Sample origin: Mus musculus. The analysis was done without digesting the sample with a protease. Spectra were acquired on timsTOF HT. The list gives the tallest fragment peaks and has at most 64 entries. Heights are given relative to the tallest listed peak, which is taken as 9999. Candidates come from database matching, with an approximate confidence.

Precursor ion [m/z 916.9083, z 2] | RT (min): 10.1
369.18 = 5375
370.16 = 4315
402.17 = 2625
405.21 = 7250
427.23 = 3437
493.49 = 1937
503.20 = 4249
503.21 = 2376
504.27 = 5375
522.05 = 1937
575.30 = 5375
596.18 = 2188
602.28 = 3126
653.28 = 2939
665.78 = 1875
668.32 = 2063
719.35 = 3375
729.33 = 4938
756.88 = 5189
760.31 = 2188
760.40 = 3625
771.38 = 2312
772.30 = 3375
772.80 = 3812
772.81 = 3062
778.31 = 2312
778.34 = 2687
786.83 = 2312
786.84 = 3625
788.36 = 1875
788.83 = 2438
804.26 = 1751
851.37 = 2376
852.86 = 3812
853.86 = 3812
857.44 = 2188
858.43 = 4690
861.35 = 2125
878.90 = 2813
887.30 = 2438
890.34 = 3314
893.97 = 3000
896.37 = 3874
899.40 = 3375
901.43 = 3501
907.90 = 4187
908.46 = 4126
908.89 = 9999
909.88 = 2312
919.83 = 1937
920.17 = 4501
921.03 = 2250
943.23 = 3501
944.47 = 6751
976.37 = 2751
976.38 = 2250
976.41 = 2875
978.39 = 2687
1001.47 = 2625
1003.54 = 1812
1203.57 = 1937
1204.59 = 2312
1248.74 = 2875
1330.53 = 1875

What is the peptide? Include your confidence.
KEEDEEESPGQAKDEL
Conf.: high, 99%

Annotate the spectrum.
b3-18 (369.18), b3-17 (370.16), y4 (504.27), y5 (575.30), b13(2+) (729.33), b6 (760.31), y7 (760.40), b14-17(2+) (778.34), b14(2+) (786.84), b15(2+) (851.37), y15(2+) (852.86), y8 (857.44), precursor-18(2+) (907.90), y9 (944.47), b8 (976.37)

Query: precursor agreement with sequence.
Error in ppm: +3.3 (calculated m/z 916.9052).

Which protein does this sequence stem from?
Calreticulin (Calr, P14211), residues 401 to 416.